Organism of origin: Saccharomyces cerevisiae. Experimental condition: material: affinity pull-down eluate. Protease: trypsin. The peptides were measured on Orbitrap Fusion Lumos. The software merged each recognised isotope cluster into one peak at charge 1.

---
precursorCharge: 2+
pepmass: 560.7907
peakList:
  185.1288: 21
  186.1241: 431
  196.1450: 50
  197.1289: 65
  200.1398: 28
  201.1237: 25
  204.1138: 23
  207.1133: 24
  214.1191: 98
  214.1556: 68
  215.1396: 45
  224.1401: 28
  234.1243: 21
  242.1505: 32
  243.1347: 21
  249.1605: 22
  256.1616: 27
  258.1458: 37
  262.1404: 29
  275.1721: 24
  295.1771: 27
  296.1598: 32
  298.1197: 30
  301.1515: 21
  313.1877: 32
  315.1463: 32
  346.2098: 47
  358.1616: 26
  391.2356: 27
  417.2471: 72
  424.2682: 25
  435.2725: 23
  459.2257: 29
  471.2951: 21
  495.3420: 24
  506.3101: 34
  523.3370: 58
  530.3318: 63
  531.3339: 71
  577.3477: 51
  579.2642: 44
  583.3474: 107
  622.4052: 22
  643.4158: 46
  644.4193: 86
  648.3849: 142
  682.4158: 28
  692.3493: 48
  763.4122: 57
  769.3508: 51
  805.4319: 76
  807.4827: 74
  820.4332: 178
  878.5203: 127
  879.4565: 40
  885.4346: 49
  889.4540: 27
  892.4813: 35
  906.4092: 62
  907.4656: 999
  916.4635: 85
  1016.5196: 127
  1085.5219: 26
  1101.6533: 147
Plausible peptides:
1. NVSGDAAALFR | 99%
Molecular formula: C48H77N15O16
Theoretical neutral mass: 1119.5673 Da
Explained intensity: 46%
Protein's organism: Saccharomyces cerevisiae
Observed mass: 1119.567 Da
Peak labels: y(3) at 435.2725, y(4) at 506.3101, y(5) at 577.3477, y(6) at 648.3849, y(7) at 763.4122, y(8) at 820.4332, y(9) at 907.4656, b(2) at 214.1191, b(3) at 301.1515, y(9)-H2O at 889.4540, a(2) at 186.1241, int(AL) at 185.1288